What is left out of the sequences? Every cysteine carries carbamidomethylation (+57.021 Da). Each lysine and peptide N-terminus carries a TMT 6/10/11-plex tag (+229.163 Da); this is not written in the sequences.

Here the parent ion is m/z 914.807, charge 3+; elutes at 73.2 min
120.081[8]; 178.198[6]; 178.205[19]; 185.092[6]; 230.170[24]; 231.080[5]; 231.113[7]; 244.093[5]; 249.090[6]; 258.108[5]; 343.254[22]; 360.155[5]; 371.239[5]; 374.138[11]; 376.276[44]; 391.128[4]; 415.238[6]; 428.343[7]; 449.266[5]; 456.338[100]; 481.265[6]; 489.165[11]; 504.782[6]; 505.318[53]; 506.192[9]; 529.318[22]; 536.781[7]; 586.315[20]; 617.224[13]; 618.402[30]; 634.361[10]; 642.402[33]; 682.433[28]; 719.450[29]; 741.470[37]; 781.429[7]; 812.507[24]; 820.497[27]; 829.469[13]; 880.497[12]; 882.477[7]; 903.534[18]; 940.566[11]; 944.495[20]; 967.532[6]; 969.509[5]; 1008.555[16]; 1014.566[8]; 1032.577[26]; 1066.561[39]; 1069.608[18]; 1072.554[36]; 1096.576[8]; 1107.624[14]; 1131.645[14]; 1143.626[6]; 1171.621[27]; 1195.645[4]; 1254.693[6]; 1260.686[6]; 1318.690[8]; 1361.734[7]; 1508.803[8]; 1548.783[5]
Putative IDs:
* AVEIVAQEM[+15.9949]MTDLPSTFEEK (confidence 0.55)
* AVEIVAQEMM[+15.9949]TDLPSTFEEK (confidence 0.45)
Observed mass: 2741.399 Da
Peak identities under the best match: 120.08 (imm(F)), 230.17 (whole tag), 376.28 (y1+), 505.32 (y2+), 529.32 (b3+), 634.36 (y3+), 642.40 (b4+), 741.47 (b5+), 781.43 (y4+), 812.51 (b6+), 882.48 (y5+), 940.57 (b7+), 969.51 (y6+), 1066.56 (y7+), 1069.61 (b8+)
Another precursor seems to contribute: LIPEM[+15.9949]DQVFTEVEM[+15.9949]TTLEK [z=3] - 456.34 (b2+), 618.40 (y3+), 682.43 (b4+), 719.45 (y4+), 820.50 (y5+), 829.47 (b5+), 944.50 (b6+), 967.53 (y6+), 1072.55 (b7+), 1096.58 (y7+), 1171.62 (b8+), 1195.65 (y8+), 1318.69 (b9+), 1548.78 (b11+)

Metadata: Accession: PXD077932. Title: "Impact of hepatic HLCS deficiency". Derived from Mus musculus. The sample: run type: fraction series; material: liver; genotype: Hlcs floxed; time: 24 h fasted; tmt mix: eGFP-injected control and iCre-injected Hlcs liver knockout; fraction: 13. Cleaved with trypsin. Mass spectrometer: Orbitrap Fusion Lumos. Fragmentation method: HCD.